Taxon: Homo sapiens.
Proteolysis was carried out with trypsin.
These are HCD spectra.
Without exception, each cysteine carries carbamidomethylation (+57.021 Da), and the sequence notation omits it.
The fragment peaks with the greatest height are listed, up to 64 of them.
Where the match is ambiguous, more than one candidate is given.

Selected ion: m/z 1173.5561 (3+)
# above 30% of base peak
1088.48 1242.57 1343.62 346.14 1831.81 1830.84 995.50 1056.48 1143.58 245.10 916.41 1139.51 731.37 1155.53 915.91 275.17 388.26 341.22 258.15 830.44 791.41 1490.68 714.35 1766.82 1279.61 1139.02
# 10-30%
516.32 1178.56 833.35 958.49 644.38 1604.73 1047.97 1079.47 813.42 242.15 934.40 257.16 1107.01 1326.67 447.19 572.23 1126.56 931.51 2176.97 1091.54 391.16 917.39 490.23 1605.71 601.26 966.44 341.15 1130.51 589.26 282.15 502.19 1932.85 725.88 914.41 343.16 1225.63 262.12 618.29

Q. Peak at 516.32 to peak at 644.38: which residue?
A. The distance between the peaks is 128.06, which fits the residue mass of glutamine (Q), 128.06.

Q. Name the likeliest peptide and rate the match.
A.
* VLQFNEVGANAVTPM[+15.9949]TPENFTSCGFM[+15.9949]QQIQK (high)

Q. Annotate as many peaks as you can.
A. y2 at 275.17, y3 at 388.26, y4 at 516.32, y5 at 644.38, y6 at 791.41, y8 at 995.50, y9 at 1155.53, y10 at 1242.57, y11 at 1343.62, y12 at 1490.68, y13 at 1604.73, y15 at 1830.84, y15++ at 915.91, y16++ at 966.44, y18++ at 1088.48, y19++ at 1139.02, b3 at 341.22, b6 at 731.37, b7 at 830.44, b9 at 958.49, b11 at 1143.58, y2-H2O at 257.16, y2-NH3 at 258.15, y8-CH4SO at 931.51, y9-CH4SO at 1091.54, y10-CH4SO at 1178.56, y11-CH4SO at 1279.61, y15-CH4SO at 1766.82, y18-CH4SO++ at 1056.48, y18-H2O++ at 1079.47, y19-CH4SO++ at 1107.01, y19-NH3++ at 1130.51, b6-NH3 at 714.35, b7-NH3 at 813.42, b11-NH3 at 1126.56, b12-NH3 at 1225.63, b13-NH3 at 1326.67, int LQ at 242.15, int PM[+15.9949] at 245.10, int FN at 262.12, int PEN at 341.15, int NEV at 343.16, int TPM[+15.9949] at 346.14, int FNE at 391.16, int TPM[+15.9949]T at 447.19, int FNEV at 490.23, int PENFT at 589.26, y15++ isotope at 916.41